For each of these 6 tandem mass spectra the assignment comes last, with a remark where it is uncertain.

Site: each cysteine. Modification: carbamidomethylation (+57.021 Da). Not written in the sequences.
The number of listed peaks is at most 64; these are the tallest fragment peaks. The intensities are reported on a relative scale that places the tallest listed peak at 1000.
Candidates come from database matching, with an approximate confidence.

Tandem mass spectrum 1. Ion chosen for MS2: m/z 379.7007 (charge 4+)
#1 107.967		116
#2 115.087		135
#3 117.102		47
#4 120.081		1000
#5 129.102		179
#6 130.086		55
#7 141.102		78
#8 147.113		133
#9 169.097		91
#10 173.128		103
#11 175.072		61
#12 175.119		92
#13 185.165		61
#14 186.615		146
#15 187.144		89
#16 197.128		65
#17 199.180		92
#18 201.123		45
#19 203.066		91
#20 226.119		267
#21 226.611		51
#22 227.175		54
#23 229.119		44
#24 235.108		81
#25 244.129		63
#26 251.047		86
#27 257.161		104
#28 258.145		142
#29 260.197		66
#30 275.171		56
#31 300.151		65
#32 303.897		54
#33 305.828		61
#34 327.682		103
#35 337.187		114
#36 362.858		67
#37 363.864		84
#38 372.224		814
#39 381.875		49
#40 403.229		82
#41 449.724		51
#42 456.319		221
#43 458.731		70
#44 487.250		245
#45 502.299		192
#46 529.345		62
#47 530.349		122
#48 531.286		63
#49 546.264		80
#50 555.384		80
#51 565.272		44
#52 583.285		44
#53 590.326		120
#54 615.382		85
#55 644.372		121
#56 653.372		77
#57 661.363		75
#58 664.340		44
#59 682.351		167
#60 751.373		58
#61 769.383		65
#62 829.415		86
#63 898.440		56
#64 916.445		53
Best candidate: KHDTTVFSIDPQK
Estimated probability: 0.99
Molecular formula: C67H106N18O22 | Precursor mass error: +0.5 ppm | Intensity explained: 55% | Cleavages seen: 8 of 12 | Protein's organism: Nitrososphaera viennensis
Fragment matches:
#1 107.967		116 (unassigned)
#2 115.087		135 (unassigned)
#3 117.102		47 (unassigned)
#4 120.081		1000 (imm F)
#5 129.102		179 (y1-18)
#6 130.086		55 (y1-17)
#7 141.102		78 (unassigned)
#8 147.113		133 (y1)
#9 169.097		91 (unassigned)
#10 173.128		103 (int TV-28)
#11 175.072		61 (unassigned)
#12 175.119		92 (unassigned)
#13 185.165		61 (unassigned)
#14 186.615		146 (y3^2+)
#15 187.144		89 (unassigned)
#16 197.128		65 (unassigned)
#17 199.180		92 (unassigned)
#18 201.123		45 (int TV)
#19 203.066		91 (unassigned)
#20 226.119		267 (int PQ)
#21 226.611		51 (unassigned)
#22 227.175		54 (unassigned)
#23 229.119		44 (int ID)
#24 235.108		81 (int FS)
#25 244.129		63 (y4^2+)
#26 251.047		86 (unassigned)
#27 257.161		104 (y2-18)
#28 258.145		142 (y2-17)
#29 260.197		66 (unassigned)
#30 275.171		56 (y2)
#31 300.151		65 (unassigned)
#32 303.897		54 (unassigned)
#33 305.828		61 (unassigned)
#34 327.682		103 (unassigned)
#35 337.187		114 (unassigned)
#36 362.858		67 (unassigned)
#37 363.864		84 (unassigned)
#38 372.224		814 (y3)
#39 381.875		49 (unassigned)
#40 403.229		82 (unassigned)
#41 449.724		51 (b8-18^2+)
#42 456.319		221 (unassigned)
#43 458.731		70 (b8^2+)
#44 487.250		245 (y4)
#45 502.299		192 (unassigned)
#46 529.345		62 (unassigned)
#47 530.349		122 (unassigned)
#48 531.286		63 (unassigned)
#49 546.264		80 (unassigned)
#50 555.384		80 (unassigned)
#51 565.272		44 (b5-18)
#52 583.285		44 (b5)
#53 590.326		120 (unassigned)
#54 615.382		85 (unassigned)
#55 644.372		121 (unassigned)
#56 653.372		77 (unassigned)
#57 661.363		75 (unassigned)
#58 664.340		44 (b6-18)
#59 682.351		167 (b6)
#60 751.373		58 (unassigned)
#61 769.383		65 (unassigned)
#62 829.415		86 (b7)
#63 898.440		56 (b8-18)
#64 916.445		53 (b8)

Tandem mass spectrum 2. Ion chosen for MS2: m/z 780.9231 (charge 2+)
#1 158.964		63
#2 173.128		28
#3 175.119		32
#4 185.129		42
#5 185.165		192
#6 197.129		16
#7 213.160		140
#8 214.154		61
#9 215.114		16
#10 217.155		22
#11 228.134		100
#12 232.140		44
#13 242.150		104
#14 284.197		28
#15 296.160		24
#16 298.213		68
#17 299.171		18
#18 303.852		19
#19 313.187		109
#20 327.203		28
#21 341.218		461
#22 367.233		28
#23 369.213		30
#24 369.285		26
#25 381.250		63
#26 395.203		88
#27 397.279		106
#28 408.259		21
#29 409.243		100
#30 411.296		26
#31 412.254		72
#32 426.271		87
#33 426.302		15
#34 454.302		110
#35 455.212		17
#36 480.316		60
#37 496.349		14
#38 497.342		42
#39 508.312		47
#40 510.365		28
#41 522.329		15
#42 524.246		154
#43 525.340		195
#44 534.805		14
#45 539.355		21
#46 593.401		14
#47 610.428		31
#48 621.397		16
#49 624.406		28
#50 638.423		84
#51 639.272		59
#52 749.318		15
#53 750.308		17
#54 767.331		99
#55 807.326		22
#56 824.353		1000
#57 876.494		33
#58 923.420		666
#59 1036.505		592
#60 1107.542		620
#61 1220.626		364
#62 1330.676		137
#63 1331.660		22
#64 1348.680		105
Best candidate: LVQLALVGQDEYGR
Estimated probability: 0.99
Molecular formula: C69H113N19O22 | Precursor mass error: +0.6 ppm | Intensity explained: 89% | Cleavages seen: 12 of 13 | Protein's organism: Nitrososphaera viennensis
Fragment matches:
#1 158.964		63 (unassigned)
#2 173.128		28 (unassigned)
#3 175.119		32 (y1)
#4 185.129		42 (int LA)
#5 185.165		192 (a2)
#6 197.129		16 (unassigned)
#7 213.160		140 (b2)
#8 214.154		61 (int QL-28)
#9 215.114		16 (y2-17)
#10 217.155		22 (unassigned)
#11 228.134		100 (int VQ)
#12 232.140		44 (y2)
#13 242.150		104 (int QL)
#14 284.197		28 (int ALV)
#15 296.160		24 (unassigned)
#16 298.213		68 (int LAL)
#17 299.171		18 (unassigned)
#18 303.852		19 (unassigned)
#19 313.187		109 (int QLA)
#20 327.203		28 (unassigned)
#21 341.218		461 (b3)
#22 367.233		28 (unassigned)
#23 369.213		30 (unassigned)
#24 369.285		26 (unassigned)
#25 381.250		63 (unassigned)
#26 395.203		88 (y3)
#27 397.279		106 (int LALV)
#28 408.259		21 (unassigned)
#29 409.243		100 (unassigned)
#30 411.296		26 (unassigned)
#31 412.254		72 (int VQLA)
#32 426.271		87 (int QLAL)
#33 426.302		15 (unassigned)
#34 454.302		110 (b4)
#35 455.212		17 (unassigned)
#36 480.316		60 (unassigned)
#37 496.349		14 (unassigned)
#38 497.342		42 (a5)
#39 508.312		47 (b5-17)
#40 510.365		28 (unassigned)
#41 522.329		15 (unassigned)
#42 524.246		154 (y4)
#43 525.340		195 (b5)
#44 534.805		14 (unassigned)
#45 539.355		21 (unassigned)
#46 593.401		14 (unassigned)
#47 610.428		31 (a6)
#48 621.397		16 (b6-17)
#49 624.406		28 (unassigned)
#50 638.423		84 (b6)
#51 639.272		59 (y5)
#52 749.318		15 (y6-18)
#53 750.308		17 (y6-17)
#54 767.331		99 (y6)
#55 807.326		22 (y7-17)
#56 824.353		1000 (y7)
#57 876.494		33 (unassigned)
#58 923.420		666 (y8)
#59 1036.505		592 (y9)
#60 1107.542		620 (y10)
#61 1220.626		364 (y11)
#62 1330.676		137 (y12-18)
#63 1331.660		22 (y12-17)
#64 1348.680		105 (y12)

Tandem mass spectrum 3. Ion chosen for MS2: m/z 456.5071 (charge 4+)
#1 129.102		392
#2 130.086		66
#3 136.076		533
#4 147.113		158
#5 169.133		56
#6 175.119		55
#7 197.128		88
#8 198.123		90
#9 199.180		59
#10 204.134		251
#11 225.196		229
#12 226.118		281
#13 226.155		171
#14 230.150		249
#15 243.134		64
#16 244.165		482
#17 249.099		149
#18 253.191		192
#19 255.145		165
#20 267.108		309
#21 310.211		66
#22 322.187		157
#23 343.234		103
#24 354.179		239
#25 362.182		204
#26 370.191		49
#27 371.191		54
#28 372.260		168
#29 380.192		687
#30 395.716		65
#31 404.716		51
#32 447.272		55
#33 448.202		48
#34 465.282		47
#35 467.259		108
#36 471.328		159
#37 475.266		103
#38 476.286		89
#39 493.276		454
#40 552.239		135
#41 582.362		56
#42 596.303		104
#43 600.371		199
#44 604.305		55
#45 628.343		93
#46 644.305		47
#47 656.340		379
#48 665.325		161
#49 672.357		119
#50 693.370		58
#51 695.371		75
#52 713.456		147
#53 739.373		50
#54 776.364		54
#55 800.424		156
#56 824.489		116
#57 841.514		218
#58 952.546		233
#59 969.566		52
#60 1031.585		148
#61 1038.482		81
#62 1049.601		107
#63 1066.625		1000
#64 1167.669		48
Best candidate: EHLIYTPQQLEVKPK
Estimated probability: 0.99
Molecular formula: C84H135N21O24 | Precursor mass error: +0.2 ppm | Intensity explained: 73% | Cleavages seen: 13 of 14 | Protein's organism: Nitrososphaera viennensis
Fragment matches:
#1 129.102		392 (y1-18)
#2 130.086		66 (y1-17)
#3 136.076		533 (imm Y)
#4 147.113		158 (y1)
#5 169.133		56 (unassigned)
#6 175.119		55 (unassigned)
#7 197.128		88 (unassigned)
#8 198.123		90 (int PQ-28)
#9 199.180		59 (unassigned)
#10 204.134		251 (unassigned)
#11 225.196		229 (unassigned)
#12 226.118		281 (int PQ)
#13 226.155		171 (y2-18)
#14 230.150		249 (unassigned)
#15 243.134		64 (int LE)
#16 244.165		482 (y2)
#17 249.099		149 (b2-18)
#18 253.191		192 (unassigned)
#19 255.145		165 (unassigned)
#20 267.108		309 (b2)
#21 310.211		66 (unassigned)
#22 322.187		157 (unassigned)
#23 343.234		103 (unassigned)
#24 354.179		239 (int PQQ)
#25 362.182		204 (b3-18)
#26 370.191		49 (b6-18^2+)
#27 371.191		54 (int QLE)
#28 372.260		168 (y3)
#29 380.192		687 (b3)
#30 395.716		65 (unassigned)
#31 404.716		51 (unassigned)
#32 447.272		55 (unassigned)
#33 448.202		48 (unassigned)
#34 465.282		47 (a4)
#35 467.259		108 (int PQQL)
#36 471.328		159 (y4)
#37 475.266		103 (b4-18)
#38 476.286		89 (y8-18^2+)
#39 493.276		454 (b4)
#40 552.239		135 (unassigned)
#41 582.362		56 (y5-18)
#42 596.303		104 (int PQQLE)
#43 600.371		199 (y5)
#44 604.305		55 (unassigned)
#45 628.343		93 (a5)
#46 644.305		47 (unassigned)
#47 656.340		379 (b5)
#48 665.325		161 (unassigned)
#49 672.357		119 (unassigned)
#50 693.370		58 (unassigned)
#51 695.371		75 (int PQQLEV)
#52 713.456		147 (y6)
#53 739.373		50 (b6-18)
#54 776.364		54 (unassigned)
#55 800.424		156 (unassigned)
#56 824.489		116 (y7-17)
#57 841.514		218 (y7)
#58 952.546		233 (y8-17)
#59 969.566		52 (y8)
#60 1031.585		148 (unassigned)
#61 1038.482		81 (unassigned)
#62 1049.601		107 (y9-17)
#63 1066.625		1000 (y9)
#64 1167.669		48 (y10)

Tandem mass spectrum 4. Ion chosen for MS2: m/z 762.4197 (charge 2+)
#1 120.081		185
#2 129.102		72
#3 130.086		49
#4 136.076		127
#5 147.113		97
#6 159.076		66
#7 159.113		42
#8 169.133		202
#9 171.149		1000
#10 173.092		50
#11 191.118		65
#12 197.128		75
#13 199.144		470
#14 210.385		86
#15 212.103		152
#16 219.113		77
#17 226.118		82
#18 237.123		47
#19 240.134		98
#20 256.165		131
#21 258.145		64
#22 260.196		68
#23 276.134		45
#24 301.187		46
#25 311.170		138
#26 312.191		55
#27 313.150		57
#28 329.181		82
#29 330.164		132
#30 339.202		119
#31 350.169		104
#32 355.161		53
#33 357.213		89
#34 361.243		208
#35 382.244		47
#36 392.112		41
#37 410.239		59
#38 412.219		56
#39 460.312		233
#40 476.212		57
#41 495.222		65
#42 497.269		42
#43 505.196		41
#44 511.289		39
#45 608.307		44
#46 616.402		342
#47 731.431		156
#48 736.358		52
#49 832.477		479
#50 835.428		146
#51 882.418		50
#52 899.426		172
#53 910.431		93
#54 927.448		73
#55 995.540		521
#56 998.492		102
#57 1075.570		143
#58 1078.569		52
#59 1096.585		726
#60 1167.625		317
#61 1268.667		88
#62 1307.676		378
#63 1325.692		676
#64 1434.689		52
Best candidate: VVGTATYTDGVVTLK
Estimated probability: 0.99
Molecular formula: C68H114N16O23 | Precursor mass error: +0.4 ppm | Intensity explained: 70% | Cleavages seen: 12 of 14 | Protein's organism: Nitrososphaera viennensis
Fragment matches:
#1 120.081		185 (unassigned)
#2 129.102		72 (y1-18)
#3 130.086		49 (y1-17)
#4 136.076		127 (imm Y)
#5 147.113		97 (y1)
#6 159.076		66 (int GT)
#7 159.113		42 (unassigned)
#8 169.133		202 (unassigned)
#9 171.149		1000 (a2)
#10 173.092		50 (int TA)
#11 191.118		65 (unassigned)
#12 197.128		75 (unassigned)
#13 199.144		470 (b2)
#14 210.385		86 (unassigned)
#15 212.103		152 (unassigned)
#16 219.113		77 (unassigned)
#17 226.118		82 (unassigned)
#18 237.123		47 (unassigned)
#19 240.134		98 (int VGT-18)
#20 256.165		131 (b3)
#21 258.145		64 (int VGT)
#22 260.196		68 (y2)
#23 276.134		45 (unassigned)
#24 301.187		46 (unassigned)
#25 311.170		138 (unassigned)
#26 312.191		55 (unassigned)
#27 313.150		57 (unassigned)
#28 329.181		82 (int VGTA)
#29 330.164		132 (unassigned)
#30 339.202		119 (b4-18)
#31 350.169		104 (unassigned)
#32 355.161		53 (unassigned)
#33 357.213		89 (b4)
#34 361.243		208 (y3)
#35 382.244		47 (unassigned)
#36 392.112		41 (unassigned)
#37 410.239		59 (b5-18)
#38 412.219		56 (unassigned)
#39 460.312		233 (y4)
#40 476.212		57 (unassigned)
#41 495.222		65 (unassigned)
#42 497.269		42 (unassigned)
#43 505.196		41 (unassigned)
#44 511.289		39 (b6-18)
#45 608.307		44 (unassigned)
#46 616.402		342 (y6)
#47 731.431		156 (y7)
#48 736.358		52 (unassigned)
#49 832.477		479 (y8)
#50 835.428		146 (unassigned)
#51 882.418		50 (unassigned)
#52 899.426		172 (unassigned)
#53 910.431		93 (unassigned)
#54 927.448		73 (unassigned)
#55 995.540		521 (y9)
#56 998.492		102 (unassigned)
#57 1075.570		143 (unassigned)
#58 1078.569		52 (y10-18)
#59 1096.585		726 (y10)
#60 1167.625		317 (y11)
#61 1268.667		88 (y12)
#62 1307.676		378 (y13-18)
#63 1325.692		676 (y13)
#64 1434.689		52 (unassigned)

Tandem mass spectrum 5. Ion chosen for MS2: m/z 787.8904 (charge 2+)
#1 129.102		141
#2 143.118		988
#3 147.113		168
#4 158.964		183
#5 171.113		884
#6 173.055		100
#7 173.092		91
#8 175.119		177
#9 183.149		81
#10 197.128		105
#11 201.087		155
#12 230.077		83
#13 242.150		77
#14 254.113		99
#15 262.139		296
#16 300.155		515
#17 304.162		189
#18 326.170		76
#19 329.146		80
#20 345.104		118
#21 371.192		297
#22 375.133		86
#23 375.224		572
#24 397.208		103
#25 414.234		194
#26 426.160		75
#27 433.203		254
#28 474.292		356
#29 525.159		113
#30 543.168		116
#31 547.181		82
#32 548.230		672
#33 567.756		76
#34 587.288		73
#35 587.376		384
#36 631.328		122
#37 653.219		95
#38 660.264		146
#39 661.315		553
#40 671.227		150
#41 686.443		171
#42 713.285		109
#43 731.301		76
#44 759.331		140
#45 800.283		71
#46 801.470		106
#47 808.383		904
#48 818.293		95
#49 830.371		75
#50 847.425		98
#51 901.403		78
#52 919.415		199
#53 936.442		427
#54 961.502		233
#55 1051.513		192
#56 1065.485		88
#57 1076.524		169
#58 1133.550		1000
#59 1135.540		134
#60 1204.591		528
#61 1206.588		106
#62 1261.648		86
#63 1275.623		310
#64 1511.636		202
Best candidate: GIEAAGDCDVLVLDK
Estimated probability: 0.99
Molecular formula: C66H111N17O25S | Precursor mass error: +0.3 ppm | Intensity explained: 52% | Cleavages seen: 13 of 14 | Protein's organism: Nitrososphaera viennensis
Fragment matches:
#1 129.102		141 (y1-18)
#2 143.118		988 (a2)
#3 147.113		168 (y1)
#4 158.964		183 (unassigned)
#5 171.113		884 (b2)
#6 173.055		100 (int GD)
#7 173.092		91 (int EA-28)
#8 175.119		177 (unassigned)
#9 183.149		81 (unassigned)
#10 197.128		105 (unassigned)
#11 201.087		155 (int EA)
#12 230.077		83 (unassigned)
#13 242.150		77 (unassigned)
#14 254.113		99 (unassigned)
#15 262.139		296 (y2)
#16 300.155		515 (b3)
#17 304.162		189 (unassigned)
#18 326.170		76 (unassigned)
#19 329.146		80 (int EAAG)
#20 345.104		118 (unassigned)
#21 371.192		297 (b4)
#22 375.133		86 (int CDV)
#23 375.224		572 (y3)
#24 397.208		103 (unassigned)
#25 414.234		194 (unassigned)
#26 426.160		75 (unassigned)
#27 433.203		254 (unassigned)
#28 474.292		356 (y4)
#29 525.159		113 (unassigned)
#30 543.168		116 (unassigned)
#31 547.181		82 (unassigned)
#32 548.230		672 (unassigned)
#33 567.756		76 (unassigned)
#34 587.288		73 (unassigned)
#35 587.376		384 (y5)
#36 631.328		122 (unassigned)
#37 653.219		95 (unassigned)
#38 660.264		146 (unassigned)
#39 661.315		553 (unassigned)
#40 671.227		150 (unassigned)
#41 686.443		171 (y6)
#42 713.285		109 (unassigned)
#43 731.301		76 (unassigned)
#44 759.331		140 (unassigned)
#45 800.283		71 (unassigned)
#46 801.470		106 (y7)
#47 808.383		904 (unassigned)
#48 818.293		95 (unassigned)
#49 830.371		75 (unassigned)
#50 847.425		98 (unassigned)
#51 901.403		78 (unassigned)
#52 919.415		199 (unassigned)
#53 936.442		427 (unassigned)
#54 961.502		233 (y8)
#55 1051.513		192 (unassigned)
#56 1065.485		88 (unassigned)
#57 1076.524		169 (y9)
#58 1133.550		1000 (y10)
#59 1135.540		134 (unassigned)
#60 1204.591		528 (y11)
#61 1206.588		106 (unassigned)
#62 1261.648		86 (unassigned)
#63 1275.623		310 (y12)
#64 1511.636		202 (unassigned)

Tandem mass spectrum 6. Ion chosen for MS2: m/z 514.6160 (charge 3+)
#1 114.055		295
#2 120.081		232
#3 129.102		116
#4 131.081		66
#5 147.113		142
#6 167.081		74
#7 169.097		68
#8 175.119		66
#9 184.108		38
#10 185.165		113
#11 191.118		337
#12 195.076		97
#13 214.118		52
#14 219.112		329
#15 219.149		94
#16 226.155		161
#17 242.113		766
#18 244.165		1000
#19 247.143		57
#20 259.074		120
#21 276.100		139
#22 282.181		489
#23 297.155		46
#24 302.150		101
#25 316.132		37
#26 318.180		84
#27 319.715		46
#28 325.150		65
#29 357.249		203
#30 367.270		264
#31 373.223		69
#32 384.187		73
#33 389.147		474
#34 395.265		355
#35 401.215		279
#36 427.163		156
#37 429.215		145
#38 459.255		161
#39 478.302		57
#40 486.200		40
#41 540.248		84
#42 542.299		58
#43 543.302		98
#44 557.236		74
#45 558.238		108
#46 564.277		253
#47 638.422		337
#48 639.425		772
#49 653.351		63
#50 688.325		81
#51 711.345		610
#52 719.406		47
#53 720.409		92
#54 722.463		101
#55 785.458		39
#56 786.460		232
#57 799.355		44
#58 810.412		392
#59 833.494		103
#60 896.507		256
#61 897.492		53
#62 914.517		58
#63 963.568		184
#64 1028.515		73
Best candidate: LVPGFVIQGGDPNTK
Estimated probability: 0.60
Fragment matches:
#1 114.055		295 (unassigned)
#2 120.081		232 (imm F)
#3 129.102		116 (y1-18)
#4 131.081		66 (unassigned)
#5 147.113		142 (y1)
#6 167.081		74 (unassigned)
#7 169.097		68 (unassigned)
#8 175.119		66 (unassigned)
#9 184.108		38 (unassigned)
#10 185.165		113 (a2)
#11 191.118		337 (unassigned)
#12 195.076		97 (unassigned)
#13 214.118		52 (unassigned)
#14 219.112		329 (unassigned)
#15 219.149		94 (unassigned)
#16 226.155		161 (unassigned)
#17 242.113		766 (unassigned)
#18 244.165		1000 (unassigned)
#19 247.143		57 (unassigned)
#20 259.074		120 (unassigned)
#21 276.100		139 (unassigned)
#22 282.181		489 (unassigned)
#23 297.155		46 (unassigned)
#24 302.150		101 (unassigned)
#25 316.132		37 (unassigned)
#26 318.180		84 (unassigned)
#27 319.715		46 (unassigned)
#28 325.150		65 (unassigned)
#29 357.249		203 (unassigned)
#30 367.270		264 (unassigned)
#31 373.223		69 (unassigned)
#32 384.187		73 (unassigned)
#33 389.147		474 (unassigned)
#34 395.265		355 (unassigned)
#35 401.215		279 (unassigned)
#36 427.163		156 (unassigned)
#37 429.215		145 (unassigned)
#38 459.255		161 (y4)
#39 478.302		57 (unassigned)
#40 486.200		40 (unassigned)
#41 540.248		84 (unassigned)
#42 542.299		58 (unassigned)
#43 543.302		98 (unassigned)
#44 557.236		74 (unassigned)
#45 558.238		108 (unassigned)
#46 564.277		253 (unassigned)
#47 638.422		337 (unassigned)
#48 639.425		772 (unassigned)
#49 653.351		63 (unassigned)
#50 688.325		81 (y7)
#51 711.345		610 (unassigned)
#52 719.406		47 (unassigned)
#53 720.409		92 (unassigned)
#54 722.463		101 (unassigned)
#55 785.458		39 (unassigned)
#56 786.460		232 (unassigned)
#57 799.355		44 (y8-17)
#58 810.412		392 (unassigned)
#59 833.494		103 (unassigned)
#60 896.507		256 (unassigned)
#61 897.492		53 (unassigned)
#62 914.517		58 (unassigned)
#63 963.568		184 (unassigned)
#64 1028.515		73 (unassigned)

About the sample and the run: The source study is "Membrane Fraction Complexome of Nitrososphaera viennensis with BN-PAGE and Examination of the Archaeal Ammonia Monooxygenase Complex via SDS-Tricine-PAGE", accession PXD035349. The sample material stems from Nitrososphaera viennensis EN76. The study characterises the membrane protein complexes of the ammonia-oxidizing archaeon Nitrososphaera viennensis to determine the subunit composition of the ammonia monooxygenase (AMO) complex. Membrane proteins from bioreactor-grown cells were separated by blue native PAGE, and gel bands were analysed by proteomics. The main AMO band was further resolved by SDS-Tricine-PAGE, and an AmoC band was digested with trypsin, chymotrypsin or GluC to distinguish AmoC homologs. The proteins underwent trypsin digestion. Acquired on Q Exactive HF. The peak lists were processed by MaxQuant, which moves fragments of known charge to their 1+ m/z.